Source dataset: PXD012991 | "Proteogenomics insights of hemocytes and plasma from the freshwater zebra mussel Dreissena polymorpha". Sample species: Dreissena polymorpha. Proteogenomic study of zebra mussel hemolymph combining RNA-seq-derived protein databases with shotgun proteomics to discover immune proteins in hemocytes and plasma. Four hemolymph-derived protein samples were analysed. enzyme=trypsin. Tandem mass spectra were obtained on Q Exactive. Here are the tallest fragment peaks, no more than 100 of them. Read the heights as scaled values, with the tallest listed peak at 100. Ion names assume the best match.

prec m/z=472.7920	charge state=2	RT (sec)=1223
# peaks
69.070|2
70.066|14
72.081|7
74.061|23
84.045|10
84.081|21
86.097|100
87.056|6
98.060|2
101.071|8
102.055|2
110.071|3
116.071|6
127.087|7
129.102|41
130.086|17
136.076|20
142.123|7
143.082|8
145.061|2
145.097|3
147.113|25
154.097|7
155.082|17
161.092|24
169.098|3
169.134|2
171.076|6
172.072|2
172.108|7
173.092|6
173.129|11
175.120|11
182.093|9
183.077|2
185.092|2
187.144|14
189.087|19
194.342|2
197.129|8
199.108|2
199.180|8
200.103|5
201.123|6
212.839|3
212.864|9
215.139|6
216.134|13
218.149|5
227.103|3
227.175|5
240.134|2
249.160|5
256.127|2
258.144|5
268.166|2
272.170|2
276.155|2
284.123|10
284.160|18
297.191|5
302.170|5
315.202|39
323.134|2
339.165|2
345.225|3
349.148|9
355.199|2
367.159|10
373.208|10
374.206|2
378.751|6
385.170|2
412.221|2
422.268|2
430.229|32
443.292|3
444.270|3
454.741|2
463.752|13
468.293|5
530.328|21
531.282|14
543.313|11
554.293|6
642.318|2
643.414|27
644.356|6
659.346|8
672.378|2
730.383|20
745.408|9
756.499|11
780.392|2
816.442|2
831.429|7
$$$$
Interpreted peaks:
* 147.113 = y1
* 218.149 = y2
* 315.202 = y3
* 443.292 = y4
* 530.328 = y5
* 643.414 = y6
* 756.499 = y7
* 378.751 = y7^2
* 422.268 = y8^2
* 189.087 = b2
* 302.170 = b3
* 129.102 = y1-H2O
* 130.086 = y1-NH3
* 201.123 = y2-NH3
* 297.191 = y3-H2O
* 171.076 = b2-H2O
* 284.160 = b3-H2O
* 74.061 = a1
* 161.092 = a2
* 169.098 = int. PA
* 199.180 = int. LL-CO
* 216.134 = int. SK
* 227.175 = int. LL
* 70.066 = immonium P
* 84.081 = immonium K-NH3
* 86.097 = immonium L/I
Best match: TSLLSKPAK
ID confidence: 99%
Molecular formula: C42H77N11O13 | Calculated monoisotopic mass: 943.5702 Da | Cleavages seen: 8 of 8 | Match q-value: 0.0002 | Organism: Dreissena polymorpha | Residues whose order the peaks leave open: none
Likely interfering peptide: QATTLGPEK (2+), giving b2 200.103, y2 276.155, y3 373.208, y4 430.229, y5 543.313, y6 644.356, y7 745.408, y8 816.442